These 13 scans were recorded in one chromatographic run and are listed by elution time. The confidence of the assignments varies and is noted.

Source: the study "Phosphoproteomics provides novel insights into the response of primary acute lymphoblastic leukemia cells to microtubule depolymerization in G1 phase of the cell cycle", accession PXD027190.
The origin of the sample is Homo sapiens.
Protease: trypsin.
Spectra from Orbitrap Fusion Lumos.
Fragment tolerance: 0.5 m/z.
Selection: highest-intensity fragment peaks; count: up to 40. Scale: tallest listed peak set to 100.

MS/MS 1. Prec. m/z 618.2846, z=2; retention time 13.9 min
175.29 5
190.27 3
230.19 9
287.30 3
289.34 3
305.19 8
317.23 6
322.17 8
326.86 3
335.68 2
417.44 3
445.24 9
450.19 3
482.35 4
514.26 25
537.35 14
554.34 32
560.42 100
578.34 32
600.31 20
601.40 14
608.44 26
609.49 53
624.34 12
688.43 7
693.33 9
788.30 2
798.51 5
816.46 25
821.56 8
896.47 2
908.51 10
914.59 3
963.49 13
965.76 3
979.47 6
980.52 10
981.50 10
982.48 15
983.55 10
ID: (tmt)-SQS(ph)SSQFR (0.90); or (tmt)-SQSS(ph)SQFR (0.10)
The site of the modification is ambiguous.
Precursor mass error: +0.0 ppm; Organism: Homo sapiens; Observed mass: 1234.555 Da
Labelled peaks, assuming the first: {"y1+": 175.29, "a1+": 289.34, "y2-NH3+": 305.19, "b1+": 317.23, "y2+": 322.17, "a2+": 417.44, "b2+": 445.24, "y3+": 450.19, "b3-H3PO4+": 514.26, "y4+": 537.35, "precursor-H2O++": 609.49, "y5+": 624.34, "b5-H3PO4+": 688.43, "y6-H3PO4+": 693.33, "b6-H3PO4+": 816.46, "y7-H3PO4+": 821.56, "b6-H2O+": 896.47, "b6+": 914.59, "b7-H3PO4+": 963.49}

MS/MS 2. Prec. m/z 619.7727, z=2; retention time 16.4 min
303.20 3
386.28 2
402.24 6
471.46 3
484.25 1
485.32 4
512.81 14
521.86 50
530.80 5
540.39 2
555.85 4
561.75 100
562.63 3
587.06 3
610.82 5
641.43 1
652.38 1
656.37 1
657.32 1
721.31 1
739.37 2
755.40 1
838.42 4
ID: (tmt)-SS(ph)VSS(ph)VGAR (0.25); or (tmt)-S(ph)SVSS(ph)VGAR (0.20); or (tmt)-SS(ph)VS(ph)SVGAR (0.20); or (tmt)-S(ph)SVS(ph)SVGAR (0.15)
The site of the modification is ambiguous.
Observed mass: 1237.531 Da
Labelled peaks, assuming the first: {"y3+": 303.20, "b2-H3PO4+": 386.28, "y4+": 402.24, "b2+": 484.25, "b3-H3PO4+": 485.32, "precursor-H2O++": 610.82, "b4-H2O+": 652.38, "y7-H3PO4+": 657.32, "b5-H3PO4+": 739.37, "b6-H3PO4+": 838.42}

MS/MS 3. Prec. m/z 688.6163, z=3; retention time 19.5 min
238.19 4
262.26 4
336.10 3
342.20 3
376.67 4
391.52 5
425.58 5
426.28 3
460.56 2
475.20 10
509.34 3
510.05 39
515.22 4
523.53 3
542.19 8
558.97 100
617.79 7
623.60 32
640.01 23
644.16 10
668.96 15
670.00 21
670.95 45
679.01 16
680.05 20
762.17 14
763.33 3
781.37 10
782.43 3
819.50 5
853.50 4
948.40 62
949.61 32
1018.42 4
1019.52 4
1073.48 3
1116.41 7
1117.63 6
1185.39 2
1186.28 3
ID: (tmt)-EQDC(cam)GEPAS(ph)PAASIS(ph)R (0.55); or (tmt)-EQDC(cam)GEPAS(ph)PAAS(ph)ISR (0.45)
The site of the modification is ambiguous.
Organism: Homo sapiens; Observed mass: 2062.827 Da
Labelled peaks, assuming the first: {"y9++ or y10-H3PO4++": 510.05, "y5-H3PO4+": 515.22, "y4+": 542.19, "y10++ or b8++": 558.97, "y11++": 623.60, "b12++ or b4+": 762.17, "y7+": 781.37, "y7+ isotope": 782.43, "b5+": 819.50, "y8+ or b6+": 948.40, "y10-H3PO4+": 1018.42, "y9+": 1019.52}

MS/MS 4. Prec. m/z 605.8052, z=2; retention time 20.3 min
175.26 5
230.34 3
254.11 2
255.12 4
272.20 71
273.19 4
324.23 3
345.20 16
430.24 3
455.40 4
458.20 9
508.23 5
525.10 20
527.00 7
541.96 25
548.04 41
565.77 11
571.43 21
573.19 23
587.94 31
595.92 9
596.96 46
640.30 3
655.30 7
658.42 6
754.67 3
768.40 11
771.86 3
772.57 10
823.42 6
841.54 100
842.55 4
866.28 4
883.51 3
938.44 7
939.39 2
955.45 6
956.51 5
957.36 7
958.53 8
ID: (tmt)-DLISNS(ph)PR (0.99)
Precursor mass error: +0.1 ppm; Organism: Homo sapiens; Observed mass: 1209.596 Da
Labelled peaks: {"y1+": 175.26, "y2-H2O+": 254.11, "y2-NH3+": 255.12, "y2+": 272.20, "b1+": 345.20, "a2+": 430.24, "y4-H3PO4+": 455.40, "b2+": 458.20, "b3+": 571.43, "precursor-H2O++": 596.96, "y5+": 640.30, "y6-H3PO4+": 655.30, "b4+": 658.42, "y7-H3PO4+": 768.40, "b5+": 772.57, "b6-H3PO4+": 841.54, "b6-H3PO4+ isotope": 842.55, "b7-H3PO4+": 938.44}

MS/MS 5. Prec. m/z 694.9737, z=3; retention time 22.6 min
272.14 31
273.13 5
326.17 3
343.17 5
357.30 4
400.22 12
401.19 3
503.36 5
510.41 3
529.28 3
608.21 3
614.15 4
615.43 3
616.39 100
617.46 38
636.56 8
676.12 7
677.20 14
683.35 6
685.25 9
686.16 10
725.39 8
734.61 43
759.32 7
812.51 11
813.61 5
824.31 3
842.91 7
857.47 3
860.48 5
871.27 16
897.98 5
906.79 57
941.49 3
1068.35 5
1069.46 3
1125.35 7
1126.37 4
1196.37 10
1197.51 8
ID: (tmt)-DSAIPVES(ph)DTDDEGAPR (0.95)
Precursor mass error: -0.0 ppm; Organism: Homo sapiens; Observed mass: 2081.899 Da
Labelled peaks: {"y2+": 272.14, "y3-NH3+": 326.17, "y3+": 343.17, "y4+": 400.22, "y4+ isotope": 401.19, "b3+": 503.36, "y5+": 529.28, "b4+": 616.39, "b4+ isotope": 617.46, "y11++": 636.56, "y12-NH3++ or y12-H2O++": 677.20, "y12++": 686.16, "y13-H2O++": 725.39, "y13++": 734.61, "y7+": 759.32, "b6+": 812.51, "b6+ isotope": 813.61, "b15-H3PO4++": 857.47, "y8+": 860.48, "b14++": 871.27, "b15++": 906.79, "b7+": 941.49}

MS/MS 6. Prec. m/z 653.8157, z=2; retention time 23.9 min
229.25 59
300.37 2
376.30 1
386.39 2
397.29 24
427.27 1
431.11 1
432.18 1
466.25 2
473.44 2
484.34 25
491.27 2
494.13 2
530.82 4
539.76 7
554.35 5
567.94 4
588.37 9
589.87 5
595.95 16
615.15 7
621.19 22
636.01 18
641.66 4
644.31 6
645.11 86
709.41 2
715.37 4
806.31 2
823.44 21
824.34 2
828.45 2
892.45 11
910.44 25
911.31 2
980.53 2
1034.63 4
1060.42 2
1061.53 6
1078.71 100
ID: (tmt)-SS(ph)PAGNSPAPL (0.98)
Precursor mass error: -0.0 ppm; Observed mass: 1305.617 Da
Labelled peaks: {"y2+": 229.25, "y3+": 300.37, "b2-H3PO4+": 386.39, "y4+": 397.29, "y5+ or b2+": 484.34, "b4-H3PO4+": 554.35, "precursor-H2O++": 645.11, "b6+ or y9+": 823.44, "b7-H2O+ or y10-H3PO4+": 892.45, "b7+": 910.44, "b7+ isotope": 911.31, "b9-H3PO4+": 980.53, "b9-H2O+": 1060.42, "b9-NH3+": 1061.53, "b9+": 1078.71}

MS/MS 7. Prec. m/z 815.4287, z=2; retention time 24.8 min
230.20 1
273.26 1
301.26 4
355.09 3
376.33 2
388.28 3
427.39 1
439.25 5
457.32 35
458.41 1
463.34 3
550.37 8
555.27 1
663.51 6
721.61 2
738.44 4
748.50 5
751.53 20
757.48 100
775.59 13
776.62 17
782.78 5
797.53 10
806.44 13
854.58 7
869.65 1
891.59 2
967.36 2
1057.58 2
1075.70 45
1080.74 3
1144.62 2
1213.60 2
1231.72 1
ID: (tmt)-ASS(ph)PSDIISSK(tmt) (0.95)
Precursor mass error: +0.0 ppm; Organism: Homo sapiens; Observed mass: 1628.843 Da
Labelled peaks: {"a1+": 273.26, "b1+": 301.26, "y1+": 376.33, "b2+": 388.28, "b3-H3PO4+": 457.32, "b3-H3PO4+ isotope": 458.41, "y2+": 463.34, "y3+": 550.37, "b3+": 555.27, "y4+": 663.51, "y5+": 776.62, "precursor-H2O++": 806.44, "b6+": 854.58, "b7-H3PO4+": 869.65, "y6+": 891.59, "y8-H2O+": 1057.58, "y8+": 1075.70, "b8+": 1080.74, "y9-H3PO4+": 1144.62, "y10-H3PO4+": 1231.72}

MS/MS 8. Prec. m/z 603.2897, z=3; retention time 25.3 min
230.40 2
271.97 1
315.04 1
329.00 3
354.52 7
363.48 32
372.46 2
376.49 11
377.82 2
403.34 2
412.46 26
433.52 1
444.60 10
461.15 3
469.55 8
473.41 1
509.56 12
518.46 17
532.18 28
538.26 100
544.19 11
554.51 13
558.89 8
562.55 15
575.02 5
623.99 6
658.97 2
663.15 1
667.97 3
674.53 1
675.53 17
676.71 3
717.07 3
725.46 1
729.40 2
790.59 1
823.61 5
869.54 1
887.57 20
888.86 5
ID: (tmt)-S(ph)SRGGS(ph)PDLWK(tmt) (0.60); or (tmt)-SS(ph)RGGS(ph)PDLWK(tmt) (0.35)
The site of the modification is ambiguous.
Organism: Homo sapiens; Observed mass: 1806.847 Da
Labelled peaks, assuming the first: {"b5-H3PO4++": 329.00, "y1+": 376.49, "b5++": 377.82, "b6-H3PO4++": 412.46, "y5++": 444.60, "b8-H3PO4++": 518.46, "y2+": 562.55, "b9-H3PO4++": 575.02, "b9++": 623.99, "b10-H3PO4++": 667.97, "y3+": 675.53, "y3+ isotope": 676.71, "b10++": 717.07, "b6-H3PO4+": 823.61, "y5+": 887.57}

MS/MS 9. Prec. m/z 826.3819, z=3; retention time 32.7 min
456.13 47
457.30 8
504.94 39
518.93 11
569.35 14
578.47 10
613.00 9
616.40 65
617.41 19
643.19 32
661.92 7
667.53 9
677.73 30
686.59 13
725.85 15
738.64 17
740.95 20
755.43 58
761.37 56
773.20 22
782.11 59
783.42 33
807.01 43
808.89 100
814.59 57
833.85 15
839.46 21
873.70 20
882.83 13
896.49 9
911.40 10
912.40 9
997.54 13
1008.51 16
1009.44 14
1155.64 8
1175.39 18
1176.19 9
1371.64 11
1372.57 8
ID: (tmt)-LIPNATGTGTFS(ph)PGAS(ph)PGSEAR (0.90)
Precursor mass error: -0.0 ppm; Organism: Homo sapiens; Observed mass: 2476.124 Da
Labelled peaks: {"y10++": 504.94, "b10++": 578.47, "y12-H3PO4++": 613.00, "y6+": 616.40, "y6+ isotope": 617.41, "b11-H2O++": 643.19, "y12++": 661.92, "b4+": 667.53, "b12-H3PO4++": 686.59, "b5+": 738.64, "y14++": 740.95, "y7+": 783.42, "b16-H3PO4++": 882.83, "b7+": 896.49, "y9+": 911.40, "b8+": 997.54, "y10+": 1008.51, "b10+": 1155.64, "y11+": 1175.39, "y11+ isotope": 1176.19}

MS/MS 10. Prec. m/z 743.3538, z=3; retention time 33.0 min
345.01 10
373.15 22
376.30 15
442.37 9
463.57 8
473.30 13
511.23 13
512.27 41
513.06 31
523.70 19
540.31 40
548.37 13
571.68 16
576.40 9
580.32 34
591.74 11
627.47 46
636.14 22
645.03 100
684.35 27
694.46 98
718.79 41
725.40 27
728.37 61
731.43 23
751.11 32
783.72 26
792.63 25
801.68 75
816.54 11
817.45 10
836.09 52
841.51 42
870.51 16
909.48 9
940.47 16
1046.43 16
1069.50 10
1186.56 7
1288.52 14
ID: (tmt)-NINMDNDLEVLTSS(ph)PTR (0.80); or (tmt)-NINMDNDLEVLTS(ph)SPTR (0.10)
The site of the modification is ambiguous.
Organism: Homo sapiens; Observed mass: 2227.040 Da
Labelled peaks, assuming the first: {"y3+": 373.15, "y4-H3PO4+": 442.37, "y4+": 540.31, "b8++": 580.32, "y10++": 591.74, "y5+": 627.47, "b9-H2O++": 636.14, "b9++": 645.03, "b4-H2O+": 684.35, "b10++": 694.46, "y6+": 728.37, "b11++": 751.11, "b12-H2O++": 792.63, "b12++": 801.68, "b13-H2O++": 836.09, "y7+": 841.51, "y8+": 940.47, "b7+": 1046.43, "y9+": 1069.50, "b9+": 1288.52}

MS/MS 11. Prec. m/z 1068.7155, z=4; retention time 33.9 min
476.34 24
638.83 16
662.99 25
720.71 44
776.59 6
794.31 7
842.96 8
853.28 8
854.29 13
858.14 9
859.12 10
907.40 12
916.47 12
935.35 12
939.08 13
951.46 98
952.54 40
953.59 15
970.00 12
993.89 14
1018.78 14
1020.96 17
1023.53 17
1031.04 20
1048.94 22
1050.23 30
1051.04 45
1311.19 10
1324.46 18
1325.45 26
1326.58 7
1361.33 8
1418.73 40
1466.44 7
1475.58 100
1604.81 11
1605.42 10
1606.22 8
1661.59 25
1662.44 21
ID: (tmt)-RANFDEENAYFEDEEEDSSNVDLPYIPAENS(ph)PTR (0.80); or (tmt)-RANFDEENAYFEDEEEDSSNVDLPYIPAENSPT(ph)R (0.05)
The site of the modification is ambiguous.
Organism: Homo sapiens; Observed mass: 4270.833 Da
Labelled peaks, assuming the first: {"y8++": 476.34, "b9++": 638.83, "y11++": 662.99, "b10++": 720.71, "y13++": 776.59, "b11++": 794.31, "y8-H3PO4+": 853.28, "y7+": 854.29, "y8+": 951.46, "y8+ isotope": 952.54, "b20++": 1311.19, "y11+": 1324.46, "b23-NH3++": 1466.44, "b25++": 1604.81, "b26++": 1661.59}

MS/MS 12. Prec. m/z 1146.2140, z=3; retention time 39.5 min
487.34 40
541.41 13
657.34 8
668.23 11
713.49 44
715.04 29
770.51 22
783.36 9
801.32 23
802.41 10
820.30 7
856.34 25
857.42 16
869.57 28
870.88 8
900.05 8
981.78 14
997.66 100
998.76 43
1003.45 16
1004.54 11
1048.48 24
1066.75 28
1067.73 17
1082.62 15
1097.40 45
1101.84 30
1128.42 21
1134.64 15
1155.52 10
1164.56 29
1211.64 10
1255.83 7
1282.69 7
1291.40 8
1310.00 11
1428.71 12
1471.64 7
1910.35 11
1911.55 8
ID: (tmt)-VVLGDGVQLPPGDYS(ph)TTPGGTLFSTT(ph)PGGTR (0.25); or (tmt)-VVLGDGVQLPPGDYSTT(ph)PGGTLFSTT(ph)PGGTR (0.20); or (tmt)-VVLGDGVQLPPGDY(ph)STTPGGTLFSTT(ph)PGGTR (0.15); or (tmt)-VVLGDGVQLPPGDYS(ph)TTPGGTLFS(ph)TTPGGTR (0.05); or other (0.35)
The site of the modification is ambiguous.
Observed mass: 3435.620 Da
Labelled peaks, assuming the first: {"y5+": 487.34, "b3+": 541.41, "y13-H2O++": 657.34, "y6+": 668.23, "b5+": 713.49, "y14++": 715.04, "b6+": 770.51, "y8+": 856.34, "y8+ isotope": 857.42, "b7+": 869.57, "b8+": 997.66, "b8+ isotope": 998.76, "y9+": 1003.45, "y21-H3PO4++ or y20++": 1066.75, "b20-H2O++": 1101.84, "y23-H2O++": 1211.64, "b23++": 1291.40, "y14+": 1428.71}

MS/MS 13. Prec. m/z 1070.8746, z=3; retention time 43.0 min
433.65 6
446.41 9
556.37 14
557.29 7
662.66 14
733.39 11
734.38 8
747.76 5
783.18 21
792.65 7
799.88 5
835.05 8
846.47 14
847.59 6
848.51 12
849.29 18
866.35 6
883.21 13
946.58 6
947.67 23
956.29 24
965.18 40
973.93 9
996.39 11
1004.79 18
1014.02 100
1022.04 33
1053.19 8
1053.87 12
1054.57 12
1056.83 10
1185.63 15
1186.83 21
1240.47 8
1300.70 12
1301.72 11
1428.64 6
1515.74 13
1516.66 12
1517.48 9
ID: (tmt)-TRS(ph)PDVISSASTALSQDIPEIASEALSR (0.75); or (tmt)-T(ph)RSPDVISSASTALSQDIPEIASEALSR (0.10); or other (0.15)
The site of the modification is ambiguous.
Organism: Homo sapiens; Observed mass: 3209.602 Da
Labelled peaks, assuming the first: {"b5++": 433.65, "y4+": 446.41, "b3-H3PO4+": 556.37, "b10++": 662.66, "y7+": 733.39, "b14-H3PO4++": 799.88, "y8+": 846.47, "y8+ isotope": 847.59, "b14++": 848.51, "b5-NH3+": 849.29, "b5+": 866.35, "b15-H2O++": 883.21, "b16++": 956.29, "y10-H2O+": 1054.57, "y11+": 1185.63, "y12+": 1300.70, "y12+ isotope": 1301.72, "y13+": 1428.64, "y14+": 1515.74, "y14+ isotope": 1516.66}